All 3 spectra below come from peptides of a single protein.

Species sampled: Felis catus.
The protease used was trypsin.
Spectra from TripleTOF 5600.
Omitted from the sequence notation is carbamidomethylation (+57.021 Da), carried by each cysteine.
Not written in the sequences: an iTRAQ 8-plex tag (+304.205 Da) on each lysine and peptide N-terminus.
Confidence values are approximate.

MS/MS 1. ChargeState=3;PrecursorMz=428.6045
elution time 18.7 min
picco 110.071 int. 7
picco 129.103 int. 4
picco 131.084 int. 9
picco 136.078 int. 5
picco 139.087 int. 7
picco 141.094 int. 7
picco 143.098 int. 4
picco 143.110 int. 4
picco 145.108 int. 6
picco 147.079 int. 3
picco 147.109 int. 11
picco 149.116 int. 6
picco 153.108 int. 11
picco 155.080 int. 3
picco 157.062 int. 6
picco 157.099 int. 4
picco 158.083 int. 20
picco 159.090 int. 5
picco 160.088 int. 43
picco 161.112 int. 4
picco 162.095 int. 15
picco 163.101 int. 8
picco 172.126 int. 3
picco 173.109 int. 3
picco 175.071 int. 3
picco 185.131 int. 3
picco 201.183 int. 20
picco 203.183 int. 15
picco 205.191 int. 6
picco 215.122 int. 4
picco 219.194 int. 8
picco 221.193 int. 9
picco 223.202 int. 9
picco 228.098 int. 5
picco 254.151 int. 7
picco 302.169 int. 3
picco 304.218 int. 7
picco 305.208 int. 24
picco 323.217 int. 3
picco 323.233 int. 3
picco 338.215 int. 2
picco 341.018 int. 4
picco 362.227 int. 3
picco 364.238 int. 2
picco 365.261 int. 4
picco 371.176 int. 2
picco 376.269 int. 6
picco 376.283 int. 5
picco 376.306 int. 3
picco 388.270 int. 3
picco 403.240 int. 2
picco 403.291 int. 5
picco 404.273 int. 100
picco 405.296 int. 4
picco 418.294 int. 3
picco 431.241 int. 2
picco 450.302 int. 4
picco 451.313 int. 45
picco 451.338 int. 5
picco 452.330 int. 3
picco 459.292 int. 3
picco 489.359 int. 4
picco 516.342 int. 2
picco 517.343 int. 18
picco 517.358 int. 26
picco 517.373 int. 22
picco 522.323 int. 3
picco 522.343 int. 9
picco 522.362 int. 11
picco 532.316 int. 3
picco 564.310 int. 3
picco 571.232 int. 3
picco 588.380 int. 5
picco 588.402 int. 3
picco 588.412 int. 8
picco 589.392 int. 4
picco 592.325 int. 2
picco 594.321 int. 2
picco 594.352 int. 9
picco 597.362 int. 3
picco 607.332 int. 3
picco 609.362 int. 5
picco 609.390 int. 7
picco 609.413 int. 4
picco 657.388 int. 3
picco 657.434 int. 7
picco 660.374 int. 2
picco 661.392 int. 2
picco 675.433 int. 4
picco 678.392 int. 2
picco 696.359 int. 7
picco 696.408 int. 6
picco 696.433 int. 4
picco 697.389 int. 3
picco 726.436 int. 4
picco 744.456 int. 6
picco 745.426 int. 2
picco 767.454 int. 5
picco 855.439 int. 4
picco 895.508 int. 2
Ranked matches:
#1 VLASSAK [90%]
Annotation: y1 = 451.313 | y2 = 522.362 | y3 = 609.390 | y4 = 696.408 | y5 = 767.454 | b1 = 404.273 | b2 = 517.358 | b3 = 588.402 | b4 = 675.433 | b4-H2O = 657.434 | b5-H2O = 744.456 | a1 = 376.283

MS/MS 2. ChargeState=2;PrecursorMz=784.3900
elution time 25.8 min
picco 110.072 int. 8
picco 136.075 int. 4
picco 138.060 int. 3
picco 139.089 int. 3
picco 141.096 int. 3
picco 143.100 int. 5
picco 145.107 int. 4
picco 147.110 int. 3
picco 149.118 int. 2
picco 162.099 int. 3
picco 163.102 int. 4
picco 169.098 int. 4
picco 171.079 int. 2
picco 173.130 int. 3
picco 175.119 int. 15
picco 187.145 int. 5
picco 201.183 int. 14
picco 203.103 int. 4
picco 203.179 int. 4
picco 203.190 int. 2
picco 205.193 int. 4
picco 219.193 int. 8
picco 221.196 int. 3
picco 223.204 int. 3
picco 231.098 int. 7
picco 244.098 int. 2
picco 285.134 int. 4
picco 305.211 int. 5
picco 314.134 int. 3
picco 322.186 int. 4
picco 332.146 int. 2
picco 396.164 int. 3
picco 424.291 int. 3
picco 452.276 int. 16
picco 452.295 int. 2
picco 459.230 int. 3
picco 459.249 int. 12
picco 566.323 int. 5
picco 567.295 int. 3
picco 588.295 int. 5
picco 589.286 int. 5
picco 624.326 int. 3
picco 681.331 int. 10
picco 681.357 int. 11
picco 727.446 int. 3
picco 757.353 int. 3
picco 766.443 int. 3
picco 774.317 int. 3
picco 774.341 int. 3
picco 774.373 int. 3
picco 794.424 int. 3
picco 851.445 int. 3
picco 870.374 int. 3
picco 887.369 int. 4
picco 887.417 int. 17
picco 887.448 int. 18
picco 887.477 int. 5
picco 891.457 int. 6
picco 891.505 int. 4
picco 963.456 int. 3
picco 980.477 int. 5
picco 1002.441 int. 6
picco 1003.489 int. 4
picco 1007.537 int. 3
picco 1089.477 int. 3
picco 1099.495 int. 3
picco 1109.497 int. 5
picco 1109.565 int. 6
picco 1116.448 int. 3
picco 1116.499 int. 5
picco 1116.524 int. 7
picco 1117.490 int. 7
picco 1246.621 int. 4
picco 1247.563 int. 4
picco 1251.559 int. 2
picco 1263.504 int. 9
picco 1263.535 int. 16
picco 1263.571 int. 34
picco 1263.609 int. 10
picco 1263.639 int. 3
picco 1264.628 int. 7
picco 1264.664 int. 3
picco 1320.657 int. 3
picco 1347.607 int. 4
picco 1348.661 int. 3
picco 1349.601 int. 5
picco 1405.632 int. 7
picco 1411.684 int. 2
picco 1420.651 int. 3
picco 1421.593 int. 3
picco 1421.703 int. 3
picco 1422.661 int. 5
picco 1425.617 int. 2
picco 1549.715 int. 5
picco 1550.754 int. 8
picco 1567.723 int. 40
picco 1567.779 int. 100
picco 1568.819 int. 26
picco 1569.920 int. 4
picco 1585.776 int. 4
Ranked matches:
#1 FNDLGEEHFR [99%]
Annotation: y1 = 175.119 | y2 = 322.186 | y3 = 459.249 | y4 = 588.295 | y6 = 774.341 | y7 = 887.448 | y9 = 1116.499 | b1 = 452.276 | b2 = 566.323 | b3 = 681.357 | b4 = 794.424 | b5 = 851.445 | b8 = 1246.621 | y9-NH3 = 1099.495 | b6-NH3 = 963.456 | a1 = 424.291 | a4 = 766.443 | p = 1567.779 | immonium H = 110.072 | whole tag = 305.211

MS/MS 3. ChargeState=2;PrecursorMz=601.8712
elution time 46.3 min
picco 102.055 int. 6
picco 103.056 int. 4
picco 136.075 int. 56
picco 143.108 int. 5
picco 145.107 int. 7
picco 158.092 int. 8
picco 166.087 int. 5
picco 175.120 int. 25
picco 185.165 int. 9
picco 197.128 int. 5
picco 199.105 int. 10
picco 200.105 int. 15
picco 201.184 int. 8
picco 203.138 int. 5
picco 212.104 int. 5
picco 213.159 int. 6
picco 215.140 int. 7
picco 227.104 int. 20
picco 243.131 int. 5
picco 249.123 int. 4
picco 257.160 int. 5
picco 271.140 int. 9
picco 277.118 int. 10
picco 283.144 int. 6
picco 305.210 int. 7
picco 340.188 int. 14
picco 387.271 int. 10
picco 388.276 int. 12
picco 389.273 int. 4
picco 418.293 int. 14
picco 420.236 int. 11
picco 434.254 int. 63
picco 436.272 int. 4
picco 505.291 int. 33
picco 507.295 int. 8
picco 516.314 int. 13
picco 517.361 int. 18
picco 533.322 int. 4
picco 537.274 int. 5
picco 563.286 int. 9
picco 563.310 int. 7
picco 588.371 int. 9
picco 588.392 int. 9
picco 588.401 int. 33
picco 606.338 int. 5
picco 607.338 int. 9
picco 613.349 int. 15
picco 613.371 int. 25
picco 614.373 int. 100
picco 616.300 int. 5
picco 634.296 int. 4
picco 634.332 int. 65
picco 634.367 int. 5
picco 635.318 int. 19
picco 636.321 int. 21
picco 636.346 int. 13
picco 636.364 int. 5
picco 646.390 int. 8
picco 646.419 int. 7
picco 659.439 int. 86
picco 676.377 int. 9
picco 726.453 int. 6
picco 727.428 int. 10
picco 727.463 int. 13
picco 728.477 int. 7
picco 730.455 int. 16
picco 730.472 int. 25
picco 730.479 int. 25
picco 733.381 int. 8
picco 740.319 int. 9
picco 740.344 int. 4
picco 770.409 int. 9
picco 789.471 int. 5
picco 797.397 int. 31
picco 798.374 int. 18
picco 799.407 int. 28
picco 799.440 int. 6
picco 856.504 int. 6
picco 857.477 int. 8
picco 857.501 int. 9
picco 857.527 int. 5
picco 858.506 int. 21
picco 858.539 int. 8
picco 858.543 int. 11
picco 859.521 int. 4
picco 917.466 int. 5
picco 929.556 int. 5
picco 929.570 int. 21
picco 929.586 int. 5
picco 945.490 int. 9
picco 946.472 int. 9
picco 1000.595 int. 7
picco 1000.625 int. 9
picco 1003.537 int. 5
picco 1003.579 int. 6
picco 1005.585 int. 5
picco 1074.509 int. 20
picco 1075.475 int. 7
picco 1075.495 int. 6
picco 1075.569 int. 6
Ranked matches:
#1 LVAAAQAALA [99%]
Annotation: y2 = 203.138 | b1 = 418.293 | b2 = 517.361 | b3 = 588.401 | b4 = 659.439 | b5 = 730.479 | b6 = 858.539 | b7 = 929.570 | b8 = 1000.595 | whole tag = 305.210
Further peaks fit a co-eluting peptide: EAEYFELPELVR, 3+, precursor 600.32. Ions: y1 = 175.120 | y3 = 387.271 | b2 = 505.291 | y4 = 516.314 | b3 = 634.332 | y6 = 726.453 | b4 = 797.397

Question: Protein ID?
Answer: Albumin (ALB, P49064).

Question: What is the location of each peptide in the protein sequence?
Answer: FNDLGEEHFR (35-44), VLASSAK (213-219), LVAAAQAALA (599-608).

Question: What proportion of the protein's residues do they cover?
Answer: 4% of the protein: 27 of 608 residues.